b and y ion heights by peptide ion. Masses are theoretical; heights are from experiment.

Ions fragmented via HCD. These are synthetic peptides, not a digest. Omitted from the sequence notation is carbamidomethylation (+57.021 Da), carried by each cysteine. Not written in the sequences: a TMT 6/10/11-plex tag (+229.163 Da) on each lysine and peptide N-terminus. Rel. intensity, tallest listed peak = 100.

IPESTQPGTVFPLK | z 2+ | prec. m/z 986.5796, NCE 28
#1 (343.254, 100) b1
#2 (376.276, 32) y1
#3 (489.360, 4) y2
#4 (544.339, 2) y8++
#5 (569.350, 10) b3
#6 (586.413, 62) y3
#7 (656.382, 6) b4
#8 (733.481, 30) y4
#9 (757.429, 10) b5
#10 (815.456, 50) y13++
#11 (832.549, 5) y5
#12 (885.488, 40) b6
#13 (933.597, 2) y6
#14 (982.541, 2) b7
#15 (990.619, 4) y7
#16 (1087.671, 61) y8
#17 (1140.610, 3) b9
#18 (1215.730, 4) y9
#19 (1239.678, 13) b10
#20 (1316.778, 3) y10
#21 (1386.747, 18) b11
#22 (1403.810, 6) y11
#23 (1596.883, 6) b13
#24 (1629.905, 41) y13

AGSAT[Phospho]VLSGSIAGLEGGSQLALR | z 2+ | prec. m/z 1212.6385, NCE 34
#1 (175.119, 62) y1
#2 (288.203, 15) y2
#3 (301.207, 71) b1
#4 (358.229, 31) b2
#5 (359.240, 17) y3
#6 (445.261, 59) b3
#7 (472.324, 23) y4
#8 (516.298, 73) b4
#9 (744.436, 18) y7
#10 (796.380, 13) b6
#11 (801.458, 100) y8
#12 (909.464, 41) b7
#13 (930.500, 31) y9
#14 (1043.584, 17) y10
#15 (1100.606, 63) y11
#16 (1171.643, 86) y12
#17 (1284.727, 18) y13
#18 (1371.759, 20) y14
#19 (1428.781, 52) y15
#20 (1515.812, 79) y16
#21 (1628.897, 70) y17
#22 (1727.965, 55) y18

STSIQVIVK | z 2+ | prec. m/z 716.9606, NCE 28
#1 (317.202, 32) b1
#2 (376.276, 100) y1
#3 (418.250, 25) b2
#4 (475.344, 68) y2
#5 (505.282, 31) b3
#6 (588.428, 55) y3
#7 (618.366, 52) b4
#8 (687.497, 40) y4
#9 (746.425, 48) b5
#10 (815.555, 47) y5
#11 (845.493, 52) b6
#12 (928.639, 14) y6
#13 (958.577, 38) b7
#14 (1015.671, 15) y7
#15 (1057.646, 27) b8
#16 (1116.719, 11) y8

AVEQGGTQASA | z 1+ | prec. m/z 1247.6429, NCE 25
#1 (400.276, 18) b2
#2 (529.318, 39) b3
#3 (657.377, 55) b4
#4 (714.398, 28) b5
#5 (719.332, 10) y8
#6 (771.420, 21) b6
#7 (848.374, 8) y9
#8 (872.468, 53) b7
#9 (1000.526, 79) b8
#10 (1071.563, 100) b9
#11 (1158.595, 53) b10

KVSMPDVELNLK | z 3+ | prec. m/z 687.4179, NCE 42
#1 (294.218, 8) b1++
#2 (343.752, 12) b2++
#3 (376.276, 43) y1
#4 (387.268, 40) b3++
#5 (452.788, 18) b4++
#6 (489.360, 20) y2
#7 (501.315, 2) b5++
#8 (558.828, 100) b6++
#9 (587.428, 12) b1
#10 (603.403, 26) y3
#11 (608.362, 12) b7++
#12 (672.883, 21) b8++
#13 (686.497, 6) b2
#14 (716.487, 15) y4
#15 (729.426, 3) b9++
#16 (773.529, 10) b3
#17 (786.447, 2) b10++
#18 (845.529, 8) y5
#19 (904.569, 8) b4
#20 (944.598, 5) y6
#21 (1059.625, 2) y7
#22 (1116.649, 7) b6
#23 (1156.677, 5) y8
#24 (1344.760, 2) b8

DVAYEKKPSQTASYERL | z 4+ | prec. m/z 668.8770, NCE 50
#1 (132.102, 4) y1
#2 (288.203, 23) y2
#3 (334.174, 2) y5++
#4 (345.197, 100) b1
#5 (444.266, 35) b2
#6 (507.980, 5) b7+++
#7 (515.303, 35) b3
#8 (540.331, 1) b8+++
#9 (569.341, 3) b9+++
#10 (580.309, 2) y4
#11 (582.837, 4) b6++
#12 (612.027, 3) b10+++
#13 (645.710, 2) b11+++
#14 (667.341, 3) y5
#15 (678.366, 12) b4
#16 (698.400, 2) b13+++
#17 (738.378, 4) y6
#18 (807.409, 11) b5
#19 (839.426, 3) y7
#20 (967.484, 1) y8
#21 (1054.516, 2) y9
#22 (1151.569, 9) y10
#23 (1164.667, 1) b6